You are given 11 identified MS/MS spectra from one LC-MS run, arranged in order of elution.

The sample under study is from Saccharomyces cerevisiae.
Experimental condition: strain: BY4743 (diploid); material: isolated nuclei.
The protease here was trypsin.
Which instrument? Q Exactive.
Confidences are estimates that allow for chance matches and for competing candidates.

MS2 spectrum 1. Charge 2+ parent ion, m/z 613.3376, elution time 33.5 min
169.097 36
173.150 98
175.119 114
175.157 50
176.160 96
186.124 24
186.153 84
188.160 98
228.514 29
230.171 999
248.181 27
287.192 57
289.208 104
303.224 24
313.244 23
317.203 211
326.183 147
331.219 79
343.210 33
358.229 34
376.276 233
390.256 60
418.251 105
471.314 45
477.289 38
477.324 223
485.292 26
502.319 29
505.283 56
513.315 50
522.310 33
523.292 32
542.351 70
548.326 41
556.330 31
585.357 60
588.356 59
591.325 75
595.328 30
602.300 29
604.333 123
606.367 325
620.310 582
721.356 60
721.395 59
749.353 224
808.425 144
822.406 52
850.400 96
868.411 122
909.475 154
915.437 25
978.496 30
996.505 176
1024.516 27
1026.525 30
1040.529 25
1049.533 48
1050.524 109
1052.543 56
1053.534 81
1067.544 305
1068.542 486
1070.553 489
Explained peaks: y1 +K[TMT6plex] = 376.28; y2 +T = 477.32; y3 +E = 606.37; y4 +D = 721.40; y5 +S = 808.43; y6 +T = 909.48; b1 +[TMT6plex]-S = 317.20; b2 +T = 418.25; b3 +S = 505.28; b4 +D = 620.31; b5 +E = 749.35; b6 +T = 850.40; y3-H2O = 588.36; b4-H2O = 602.30; a1 = 289.21; a2 = 390.26; a3 = 477.29; a5 = 721.36; a6 = 822.41; precursor-H2O++ = 604.33; whole tag = 230.17
Best candidate: [TMT6plex]-STSDETK[TMT6plex], near certain, 99%
Chemical formula: C45[13C]8H90N10[15N]2O20; Specificity: one end was not made by the enzyme

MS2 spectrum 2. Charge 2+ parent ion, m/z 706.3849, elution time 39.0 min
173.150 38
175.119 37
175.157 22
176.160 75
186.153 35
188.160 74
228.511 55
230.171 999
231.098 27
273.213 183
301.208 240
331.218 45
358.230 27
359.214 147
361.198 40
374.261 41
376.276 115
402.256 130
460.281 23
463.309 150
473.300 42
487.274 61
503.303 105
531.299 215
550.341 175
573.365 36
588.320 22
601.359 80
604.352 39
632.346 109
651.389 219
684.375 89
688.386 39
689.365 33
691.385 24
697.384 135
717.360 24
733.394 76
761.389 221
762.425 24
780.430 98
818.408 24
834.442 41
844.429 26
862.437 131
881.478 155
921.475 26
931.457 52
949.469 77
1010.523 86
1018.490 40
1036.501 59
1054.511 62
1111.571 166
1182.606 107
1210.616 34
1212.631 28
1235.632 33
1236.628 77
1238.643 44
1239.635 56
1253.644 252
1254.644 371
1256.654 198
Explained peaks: y1 +K[TMT6plex] = 376.28; y2 +S = 463.31; y3 +S = 550.34; y4 +T = 651.39; y5 +E = 780.43; y6 +T = 881.48; y7 +E = 1010.52; y8 +T = 1111.57; b1 +[TMT6plex]-A = 301.21; b2 +T = 402.26; b3 +E = 531.30; b4 +T = 632.35; b5 +E = 761.39; b6 +T = 862.44; b7 +S = 949.47; b8 +S = 1036.50; y5-H2O = 762.43; b6-H2O = 844.43; b7-H2O = 931.46; b8-H2O = 1018.49; a1 = 273.21; a2 = 374.26; a3 = 503.30; a4 = 604.35; a5 = 733.39; a6 = 834.44; a7 = 921.48; precursor-H2O++ = 697.38; internal-TE = 231.10; whole tag = 230.17
Best candidate: [TMT6plex]-ATETETSSK[TMT6plex], near certain, 99%
Chemical formula: C53[13C]8H104N12[15N]2O23; Specificity: one end was not made by the enzyme

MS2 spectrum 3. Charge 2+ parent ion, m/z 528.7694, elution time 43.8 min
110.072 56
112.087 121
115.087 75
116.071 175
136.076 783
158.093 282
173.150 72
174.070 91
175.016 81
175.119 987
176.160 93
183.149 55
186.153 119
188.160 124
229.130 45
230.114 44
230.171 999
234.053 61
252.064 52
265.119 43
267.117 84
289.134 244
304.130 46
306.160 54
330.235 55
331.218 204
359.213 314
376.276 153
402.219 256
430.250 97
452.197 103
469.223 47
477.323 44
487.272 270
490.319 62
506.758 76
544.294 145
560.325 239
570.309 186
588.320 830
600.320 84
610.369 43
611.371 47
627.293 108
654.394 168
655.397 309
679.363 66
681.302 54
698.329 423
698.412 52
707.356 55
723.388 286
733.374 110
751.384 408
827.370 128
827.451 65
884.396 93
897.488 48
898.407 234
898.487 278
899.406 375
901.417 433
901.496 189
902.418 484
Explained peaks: y1 +R = 175.12; y2 +M = 306.16; y3 +Y = 469.22; y5 +GT = 627.29; y6 +A = 698.33; b1 +[TMT6plex]-E = 359.21; b2 +A = 430.25; b3 +G = 487.27; b4 +T = 588.32; b5 +Y = 751.38; y1-NH3 = 158.09; y2-NH3 = 289.13; y3-NH3 = 452.20; y6-NH3 = 681.30; b4-H2O = 570.31; b5-H2O = 733.37; a1 = 331.22; a4 = 560.33; a5 = 723.39; internal-AGT = 230.11; internal-TY = 265.12; imm. R-NH3 = 112.09; imm. Y = 136.08; whole tag = 230.17
Best candidate: [TMT6plex]-EAGTYMR, near certain, 99%
Chemical formula: C42[13C]4H74N11[15N]O14S; Specificity: one end was not made by the enzyme

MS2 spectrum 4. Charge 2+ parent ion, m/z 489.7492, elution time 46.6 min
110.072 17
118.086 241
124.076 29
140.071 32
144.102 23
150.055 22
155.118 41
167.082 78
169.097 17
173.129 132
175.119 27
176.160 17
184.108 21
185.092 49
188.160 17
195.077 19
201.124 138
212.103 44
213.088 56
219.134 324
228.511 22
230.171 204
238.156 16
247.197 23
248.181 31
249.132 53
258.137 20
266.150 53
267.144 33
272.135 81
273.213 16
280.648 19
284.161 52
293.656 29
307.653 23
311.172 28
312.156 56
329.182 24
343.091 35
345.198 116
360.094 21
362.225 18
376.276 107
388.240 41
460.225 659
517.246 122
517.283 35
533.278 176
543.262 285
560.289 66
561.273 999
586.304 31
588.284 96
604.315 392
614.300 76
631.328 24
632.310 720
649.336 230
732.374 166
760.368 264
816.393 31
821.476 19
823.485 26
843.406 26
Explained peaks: y1 +V = 118.09; y2 +T = 219.13; b1 +[TMT6plex]-D = 345.20; b2 +D = 460.23; b3 +T = 561.27; b4 +A = 632.31; b5 +Q = 760.37; y2-H2O = 201.12; y3-H2O = 329.18; b3-H2O = 543.26; b4-H2O = 614.30; b6-H2O = 843.41; a3 = 533.28; a4 = 604.32; a5 = 732.37; whole tag = 230.17
Best candidate: [TMT6plex]-DDTAQTV, near certain, 99%
Chemical formula: C37[13C]4H68N9[15N]O17; Specificity: one end was not made by the enzyme

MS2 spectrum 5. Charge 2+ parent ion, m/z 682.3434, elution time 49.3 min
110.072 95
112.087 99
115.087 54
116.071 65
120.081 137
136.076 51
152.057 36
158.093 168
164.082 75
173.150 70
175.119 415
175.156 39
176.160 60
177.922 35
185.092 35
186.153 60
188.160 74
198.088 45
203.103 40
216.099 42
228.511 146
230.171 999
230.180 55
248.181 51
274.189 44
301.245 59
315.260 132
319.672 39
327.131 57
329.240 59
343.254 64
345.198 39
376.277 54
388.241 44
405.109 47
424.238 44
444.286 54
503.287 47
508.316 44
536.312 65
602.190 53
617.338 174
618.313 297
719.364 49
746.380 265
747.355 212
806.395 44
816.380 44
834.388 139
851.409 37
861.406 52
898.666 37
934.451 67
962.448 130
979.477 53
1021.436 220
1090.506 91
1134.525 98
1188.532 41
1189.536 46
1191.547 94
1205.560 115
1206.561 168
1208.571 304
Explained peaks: y1 +R = 175.12; y2 +V = 274.19; y5 +SQQ = 617.34; y6 +E = 746.38; y7 +D = 861.41; y8 +C[Carbamidomethyl] = 1021.44; b1 +[TMT6plex]-I = 343.25; b2 +C[Carbamidomethyl] = 503.29; b3 +D = 618.31; b4 +E = 747.36; b5 +S = 834.39; b6 +Q = 962.45; b7 +Q = 1090.51; y1-NH3 = 158.09; b5-H2O = 816.38; a1 = 315.26; a4 = 719.36; a5 = 806.40; a6 = 934.45; internal-C[Carbamidomethyl]DE = 405.11; imm. R-NH3 = 112.09; whole tag = 230.17
Best candidate: [TMT6plex]-IC[Carbamidomethyl]DESQQVR, near certain, 99%
Chemical formula: C52[13C]4H95N16[15N]O20S; Specificity: one end was not made by the enzyme

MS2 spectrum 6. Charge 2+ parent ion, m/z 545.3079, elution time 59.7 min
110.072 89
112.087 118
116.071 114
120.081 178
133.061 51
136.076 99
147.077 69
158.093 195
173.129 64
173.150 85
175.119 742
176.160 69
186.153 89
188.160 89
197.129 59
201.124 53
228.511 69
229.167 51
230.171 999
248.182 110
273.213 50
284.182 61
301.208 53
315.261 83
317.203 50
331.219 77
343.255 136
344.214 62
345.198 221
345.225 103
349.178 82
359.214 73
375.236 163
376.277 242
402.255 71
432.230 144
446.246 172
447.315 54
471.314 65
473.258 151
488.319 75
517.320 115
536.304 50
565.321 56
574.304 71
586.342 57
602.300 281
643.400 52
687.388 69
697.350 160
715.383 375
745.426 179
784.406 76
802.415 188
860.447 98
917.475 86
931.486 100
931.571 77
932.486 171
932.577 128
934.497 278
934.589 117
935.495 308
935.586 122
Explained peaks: y1 +R = 175.12; y3 +SL = 375.24; y4 +L = 488.32; y6 +QE = 745.43; b1 +[TMT6plex]-D = 345.20; b2 +Q = 473.26; b3 +E = 602.30; b4 +L = 715.38; b5 +S = 802.42; y1-NH3 = 158.09; b5-H2O = 784.41; a1 = 317.20; a3 = 574.30; a4 = 687.39; precursor-H2O++ = 536.30; imm. R-NH3 = 112.09; whole tag = 230.17
Best candidate: [TMT6plex]-DQELSLR, very likely, 95%
Chemical formula: C43[13C]4H81N12[15N]O16

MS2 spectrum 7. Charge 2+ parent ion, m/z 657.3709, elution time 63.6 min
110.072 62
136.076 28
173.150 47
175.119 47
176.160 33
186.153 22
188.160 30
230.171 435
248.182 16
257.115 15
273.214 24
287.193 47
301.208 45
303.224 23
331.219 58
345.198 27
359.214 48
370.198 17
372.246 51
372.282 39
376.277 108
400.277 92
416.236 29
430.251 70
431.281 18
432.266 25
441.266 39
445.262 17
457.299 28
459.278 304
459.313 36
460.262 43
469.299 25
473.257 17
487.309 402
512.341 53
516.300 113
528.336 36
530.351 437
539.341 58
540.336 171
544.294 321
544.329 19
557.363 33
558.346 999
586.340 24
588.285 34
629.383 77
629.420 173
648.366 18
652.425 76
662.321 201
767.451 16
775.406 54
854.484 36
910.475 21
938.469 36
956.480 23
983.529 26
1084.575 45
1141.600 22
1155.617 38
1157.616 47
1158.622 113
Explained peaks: y1 +K[TMT6plex] = 376.28; y2 +Y = 539.34; y3 +L = 652.43; y4 +D = 767.45; y5 +S = 854.48; y6 +E = 983.53; b1 +[TMT6plex]-T = 331.22; b2 +E = 460.26; b4 +SD = 662.32; b5 +L = 775.41; b6 +Y = 938.47; a1 = 303.22; a2 = 432.27; a6 = 910.48; precursor-H2O++ = 648.37; imm. Y = 136.08; whole tag = 230.17
Best candidate: [TMT6plex]-TESDLYK[TMT6plex], very likely, 85%; alternatively something else, long shot, 15%
Chemical formula: C53[13C]8H98N10[15N]2O19; Specificity: one end was not made by the enzyme

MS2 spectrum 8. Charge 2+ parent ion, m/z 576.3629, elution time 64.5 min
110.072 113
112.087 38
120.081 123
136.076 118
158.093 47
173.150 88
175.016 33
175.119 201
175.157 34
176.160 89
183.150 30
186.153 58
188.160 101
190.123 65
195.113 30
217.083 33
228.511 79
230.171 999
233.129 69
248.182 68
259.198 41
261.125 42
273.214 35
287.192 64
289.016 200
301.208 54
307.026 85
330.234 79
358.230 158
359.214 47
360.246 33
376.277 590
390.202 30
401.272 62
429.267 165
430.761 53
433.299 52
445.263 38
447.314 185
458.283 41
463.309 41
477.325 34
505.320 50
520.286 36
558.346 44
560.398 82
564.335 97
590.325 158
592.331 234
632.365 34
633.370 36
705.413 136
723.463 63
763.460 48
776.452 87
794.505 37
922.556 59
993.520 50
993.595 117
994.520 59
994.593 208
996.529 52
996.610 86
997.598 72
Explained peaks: y1 +K[TMT6plex] = 376.28; y2 +A = 447.31; y3 +L = 560.40; y4 +Y = 723.46; y5 +A = 794.51; b1 +[TMT6plex]-G = 287.19; b2 +A = 358.23; b3 +A = 429.27; b4 +Y = 592.33; b5 +L = 705.41; b6 +A = 776.45; a1 = 259.20; a2 = 330.23; a3 = 401.27; a4 = 564.34; imm. Y = 136.08; whole tag = 230.17
Best candidate: [TMT6plex]-GAAYLAK[TMT6plex], near certain, 99%
Chemical formula: C48[13C]8H92N10[15N]2O13; Specificity: one end was not made by the enzyme

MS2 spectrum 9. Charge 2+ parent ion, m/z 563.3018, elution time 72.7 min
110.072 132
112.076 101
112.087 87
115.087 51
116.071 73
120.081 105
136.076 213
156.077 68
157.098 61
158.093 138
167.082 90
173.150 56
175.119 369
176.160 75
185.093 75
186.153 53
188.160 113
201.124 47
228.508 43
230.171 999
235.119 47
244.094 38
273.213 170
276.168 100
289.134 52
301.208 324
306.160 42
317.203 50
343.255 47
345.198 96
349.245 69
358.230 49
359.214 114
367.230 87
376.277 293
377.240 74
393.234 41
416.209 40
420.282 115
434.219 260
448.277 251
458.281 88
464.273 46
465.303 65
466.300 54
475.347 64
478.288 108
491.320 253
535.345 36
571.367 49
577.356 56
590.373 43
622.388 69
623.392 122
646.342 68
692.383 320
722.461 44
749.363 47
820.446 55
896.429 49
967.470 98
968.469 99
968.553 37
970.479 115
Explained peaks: y1 +R = 175.12; y2 +M = 306.16; y3 +Q = 434.22; y6 +TVD = 749.36; b1 +[TMT6plex]-F = 377.24; b2 +T = 478.29; b3 +V = 577.36; b4 +D = 692.38; b5 +Q = 820.45; y1-NH3 = 158.09; y2-NH3 = 289.13; y3-H2O = 416.21; a1 = 349.25; imm. R-NH3 = 112.09; imm. F = 120.08; whole tag = 230.17
Best candidate: [TMT6plex]-FTVDQMR, near certain, 99%
Chemical formula: C46[13C]4H81N12[15N]O14S; Specificity: one end was not made by the enzyme

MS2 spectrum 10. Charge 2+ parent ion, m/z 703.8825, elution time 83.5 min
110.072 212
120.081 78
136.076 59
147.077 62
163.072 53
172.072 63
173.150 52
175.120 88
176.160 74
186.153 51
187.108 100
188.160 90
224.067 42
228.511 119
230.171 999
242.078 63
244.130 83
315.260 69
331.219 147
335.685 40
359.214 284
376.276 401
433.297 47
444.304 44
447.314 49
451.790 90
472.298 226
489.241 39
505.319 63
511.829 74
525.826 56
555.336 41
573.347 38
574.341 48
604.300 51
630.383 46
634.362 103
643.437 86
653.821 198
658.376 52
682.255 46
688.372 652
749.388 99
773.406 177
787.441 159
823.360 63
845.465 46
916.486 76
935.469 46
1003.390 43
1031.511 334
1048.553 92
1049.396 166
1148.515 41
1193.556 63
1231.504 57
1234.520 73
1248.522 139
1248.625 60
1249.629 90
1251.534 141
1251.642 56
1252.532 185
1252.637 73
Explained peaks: y1 +K[TMT6plex] = 376.28; y2 +E = 505.32; y3 +E = 634.36; y4 +D = 749.39; y5 +W = 935.47; y6 +L = 1048.55; b1 +[TMT6plex]-E = 359.21; b2 +L = 472.30; b3 +W = 658.38; b4 +D = 773.41; a1 = 331.22; a2 = 444.30; a3 = 630.38; whole tag = 230.17
Best candidate: [TMT6plex]-ELWDEEK[TMT6plex], near certain, 99%
Chemical formula: C58[13C]8H101N11[15N]2O20

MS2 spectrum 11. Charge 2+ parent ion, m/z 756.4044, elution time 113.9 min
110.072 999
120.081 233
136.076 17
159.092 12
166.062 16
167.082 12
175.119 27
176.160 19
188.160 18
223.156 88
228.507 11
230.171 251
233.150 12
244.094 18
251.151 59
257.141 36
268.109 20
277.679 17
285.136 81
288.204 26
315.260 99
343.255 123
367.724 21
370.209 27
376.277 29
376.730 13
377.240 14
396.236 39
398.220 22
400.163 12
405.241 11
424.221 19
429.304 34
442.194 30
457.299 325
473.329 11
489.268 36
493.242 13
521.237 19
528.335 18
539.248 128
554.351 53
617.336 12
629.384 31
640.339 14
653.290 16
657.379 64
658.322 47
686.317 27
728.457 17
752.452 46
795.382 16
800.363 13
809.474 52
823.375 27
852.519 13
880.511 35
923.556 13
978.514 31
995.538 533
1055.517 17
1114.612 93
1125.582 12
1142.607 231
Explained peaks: y2 +IT = 233.15; y3 +H = 370.21; y10 = 1055.52; b1 +[TMT6plex]-I = 343.26; b2 +N = 457.30; b3 +P = 554.35; b5 +PT = 752.45; b6 +G = 809.47; b7 +A = 880.51; b8 +D = 995.54; b9 +F = 1142.61; b10++ +H = 640.34; b8-NH3 = 978.51; b9-NH3 = 1125.58; a1 = 315.26; a2 = 429.30; a7 = 852.52; a9 = 1114.61; internal-HI-CO = 223.16; internal-GAD = 244.09; internal-HI = 251.15; internal-FH-CO = 257.14; internal-FH = 285.14; internal-FHI = 398.22; internal-DFH = 400.16; internal-PPTGA = 424.22; internal-PTGAD = 442.19; internal-PPTGAD = 539.25; imm. H = 110.07; imm. F = 120.08; whole tag = 230.17
Best candidate: [TMT6plex]-INPPTGADFHIT, near certain, 99%
Chemical formula: C66[13C]4H107N16[15N]O20; Specificity: one end was not made by the enzyme